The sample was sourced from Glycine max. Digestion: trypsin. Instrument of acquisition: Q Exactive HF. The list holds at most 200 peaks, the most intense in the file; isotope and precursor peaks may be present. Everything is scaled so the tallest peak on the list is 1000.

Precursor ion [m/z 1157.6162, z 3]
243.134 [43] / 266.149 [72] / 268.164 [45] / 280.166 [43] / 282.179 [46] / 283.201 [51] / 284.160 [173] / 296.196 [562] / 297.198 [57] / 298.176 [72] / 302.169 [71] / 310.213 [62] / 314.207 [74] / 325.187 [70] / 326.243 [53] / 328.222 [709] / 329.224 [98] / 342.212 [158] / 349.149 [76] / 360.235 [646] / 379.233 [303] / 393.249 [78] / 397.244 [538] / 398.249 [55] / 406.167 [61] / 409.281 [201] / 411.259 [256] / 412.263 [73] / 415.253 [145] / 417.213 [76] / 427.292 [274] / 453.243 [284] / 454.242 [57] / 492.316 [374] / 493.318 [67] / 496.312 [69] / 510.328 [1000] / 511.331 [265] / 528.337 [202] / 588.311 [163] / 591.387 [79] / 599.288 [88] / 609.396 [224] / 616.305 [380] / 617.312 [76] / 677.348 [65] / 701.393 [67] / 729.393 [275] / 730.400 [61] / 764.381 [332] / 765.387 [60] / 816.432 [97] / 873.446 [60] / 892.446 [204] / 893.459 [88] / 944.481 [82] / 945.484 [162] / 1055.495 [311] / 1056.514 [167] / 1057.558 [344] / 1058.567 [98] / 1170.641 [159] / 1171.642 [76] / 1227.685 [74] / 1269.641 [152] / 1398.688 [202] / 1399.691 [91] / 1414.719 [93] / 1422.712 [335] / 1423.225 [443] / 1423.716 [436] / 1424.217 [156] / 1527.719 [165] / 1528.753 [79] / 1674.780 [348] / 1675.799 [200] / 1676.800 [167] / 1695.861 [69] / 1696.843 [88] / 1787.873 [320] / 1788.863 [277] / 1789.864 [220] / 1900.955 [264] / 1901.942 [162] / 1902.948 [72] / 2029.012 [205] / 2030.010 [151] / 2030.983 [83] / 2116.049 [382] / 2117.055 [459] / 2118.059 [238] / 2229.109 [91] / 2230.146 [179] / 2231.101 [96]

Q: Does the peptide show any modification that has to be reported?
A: Modifications to report: none.

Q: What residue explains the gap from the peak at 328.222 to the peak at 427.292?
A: The gap equals 99.070 and corresponds to valine (V), which has a residue mass of 99.068.

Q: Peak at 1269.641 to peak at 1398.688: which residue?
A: The observed gap, 129.047, agrees with the residue mass of glutamate (E), 129.043.

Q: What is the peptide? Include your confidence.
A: TLLVTVPGLGQYISGAILFEETLYQSTTDGRK
Conf.: 0.99

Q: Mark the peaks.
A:
  268.16 internal PGL
  280.17 internal TVP-H2O
  296.20 internal LVT-H2O
  297.20 internal LVT-H2O isotope
  298.18 internal TVP
  310.21 b3-H2O
  314.21 internal LVT
  325.19 internal PGLG
  326.24 internal LLV
  328.22 b3
  329.22 b3 isotope
  349.15 internal GQY
  360.24 y3
  397.24 internal VTVP
  398.25 internal VTVP isotope
  409.28 b4-H2O
  427.29 b4
  453.24 internal PGLGQ
  510.33 b5-H2O
  511.33 b5-H2O isotope
  528.34 b5
  609.40 b6-H2O
  616.31 internal PGLGQY
  617.31 internal PGLGQY isotope
  677.35 y6
  764.38 y7
  765.39 y7 isotope
  892.45 y8
  1055.50 y9
  1269.64 y11
  1398.69 y12
  1399.69 y12 isotope
  1422.71 y26^2
  1423.23 y26^2 isotope
  1423.72 y26^2 2nd isotope
  1424.22 y26^2 3rd isotope
  1527.72 y13
  1674.78 y14
  1787.87 y15
  1788.86 y15 isotope
  1789.86 y15 2nd isotope
  1900.96 y16
  2029.01 y18
  2030.01 y18 isotope
  2116.05 y19
  2117.06 y19 isotope
  2118.06 y19 2nd isotope
  2229.11 y20

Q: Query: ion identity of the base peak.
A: m/z 510.328 is labelled b5-H2O, which refers to the first 5 residues (TLLVT), charge 1+ after loss of water.

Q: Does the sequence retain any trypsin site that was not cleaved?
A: 1 left uncut: after R31.

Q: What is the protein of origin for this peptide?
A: Fructose-bisphosphate aldolase (LOC100818383, I1LJ68), residues 101 to 132; number of other genes with the same peptide: 1.